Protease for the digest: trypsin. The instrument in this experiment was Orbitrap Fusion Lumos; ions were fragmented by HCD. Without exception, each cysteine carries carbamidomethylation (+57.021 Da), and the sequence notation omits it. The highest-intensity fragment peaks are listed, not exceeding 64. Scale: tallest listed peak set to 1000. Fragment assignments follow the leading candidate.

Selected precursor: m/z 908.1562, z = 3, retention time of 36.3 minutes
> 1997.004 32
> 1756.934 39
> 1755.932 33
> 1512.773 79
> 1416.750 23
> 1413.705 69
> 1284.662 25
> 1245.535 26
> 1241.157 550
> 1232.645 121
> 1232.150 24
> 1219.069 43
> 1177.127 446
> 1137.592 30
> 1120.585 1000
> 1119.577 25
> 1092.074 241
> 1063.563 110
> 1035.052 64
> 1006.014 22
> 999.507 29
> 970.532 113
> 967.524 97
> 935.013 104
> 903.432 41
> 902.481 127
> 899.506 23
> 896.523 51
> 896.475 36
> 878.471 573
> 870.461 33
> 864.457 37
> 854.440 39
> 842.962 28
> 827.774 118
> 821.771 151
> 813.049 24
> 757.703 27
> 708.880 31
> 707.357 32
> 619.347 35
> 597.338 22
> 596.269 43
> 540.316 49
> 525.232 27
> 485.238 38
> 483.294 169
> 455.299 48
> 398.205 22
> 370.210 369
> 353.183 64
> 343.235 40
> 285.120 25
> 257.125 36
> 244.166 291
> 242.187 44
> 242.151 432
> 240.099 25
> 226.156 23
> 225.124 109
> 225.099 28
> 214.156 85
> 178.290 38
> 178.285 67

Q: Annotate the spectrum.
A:
- 244.166: y2 +PK
- 343.235: y3 +V
- 619.347: y5 +FE
- 1416.750: y12
- 708.880: y12 2+
- 1755.932: y15 +PLE
- 878.471: y15 2+
- 935.013: y16 2+ +I
- 970.532: y17 2+ +A
- 1035.052: y18 2+ +E
- 1063.563: y19 2+ +G
- 1092.074: y20 2+ +G
- 1120.585: y21 2+ +G
- 1177.127: y22 2+ +L
- 1241.157: y23 2+ +Q
- 827.774: y23 3+
- 870.461: y24 3+ +Q
- 242.151: b2 +LQ
- 370.210: b3 +Q
- 483.294: b4 +L
- 540.316: b5 +G
- 597.338: b6 +G
- 854.440: b9 +GEA
- 967.524: b10 +I
- 226.156: y2-H2O
- 1232.150: y23-H2O 2+
- 1232.645: y23-NH3 2+
- 225.124: b2-NH3
- 353.183: b3-NH3
- 214.156: a2
- 455.299: a4
- 902.481: parent-NH3 3+
- 257.125: int QQ
- 1756.934: y15 isotope

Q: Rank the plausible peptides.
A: LQQLGGGEAIPLEGREENIVFEVPK [0.99]